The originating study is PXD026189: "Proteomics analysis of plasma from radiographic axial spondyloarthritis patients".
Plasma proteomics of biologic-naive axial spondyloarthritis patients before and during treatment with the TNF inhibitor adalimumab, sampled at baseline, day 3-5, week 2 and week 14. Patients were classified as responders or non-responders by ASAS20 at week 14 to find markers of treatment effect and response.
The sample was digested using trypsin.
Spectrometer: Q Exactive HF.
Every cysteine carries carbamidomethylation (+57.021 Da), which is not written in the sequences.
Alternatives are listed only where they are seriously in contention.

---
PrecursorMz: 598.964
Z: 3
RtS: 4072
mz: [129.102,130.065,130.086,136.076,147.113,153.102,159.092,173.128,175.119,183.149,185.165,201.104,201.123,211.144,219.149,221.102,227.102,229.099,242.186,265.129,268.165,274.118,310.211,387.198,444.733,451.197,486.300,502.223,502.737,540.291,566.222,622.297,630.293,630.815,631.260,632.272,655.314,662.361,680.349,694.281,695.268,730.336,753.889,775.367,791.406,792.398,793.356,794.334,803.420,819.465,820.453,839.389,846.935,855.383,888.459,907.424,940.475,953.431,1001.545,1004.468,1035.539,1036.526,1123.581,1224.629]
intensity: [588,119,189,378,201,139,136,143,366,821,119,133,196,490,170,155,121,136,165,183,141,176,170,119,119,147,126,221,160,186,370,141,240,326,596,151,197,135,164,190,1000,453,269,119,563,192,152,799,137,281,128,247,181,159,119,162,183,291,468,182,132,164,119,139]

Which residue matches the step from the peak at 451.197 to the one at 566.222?
A gap of 115.025 fits aspartate (D), residue mass 115.027.

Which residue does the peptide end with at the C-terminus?
The residue is arginine (R).

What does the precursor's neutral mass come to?
The expression (m/z − 1.00728) × 3 evaluates to 1793.870 Da.

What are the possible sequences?
LKSWFEPLVEDM(ox)Q(deam)R
Match confidence: firm, 99%

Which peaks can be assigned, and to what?
- 159.092: Imm-W
- 175.119: y1
- 242.186: b2
- 310.211: PLV internal
- 387.198: b6-H2O^2
- 444.733: b7^2
- 451.197: y3
- 502.223: y4-CH4SO
- 502.737: y8^2
- 566.222: y4
- 662.361: b5
- 695.268: y5
- 730.336: y6-CH4SO
- 791.406: b6
- 794.334: y6
- 888.459: b7
- 907.424: y7
- 940.475: y8-CH4SO
- 1001.545: b8
- 1004.468: y8

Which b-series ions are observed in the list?
b2, b5, b6, b7 and b8.

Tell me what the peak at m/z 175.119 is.
m/z 175.119: y1, the last residue (R), charge 1+.

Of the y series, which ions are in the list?
y1, y3, y4, y5, y6, y7 and y8.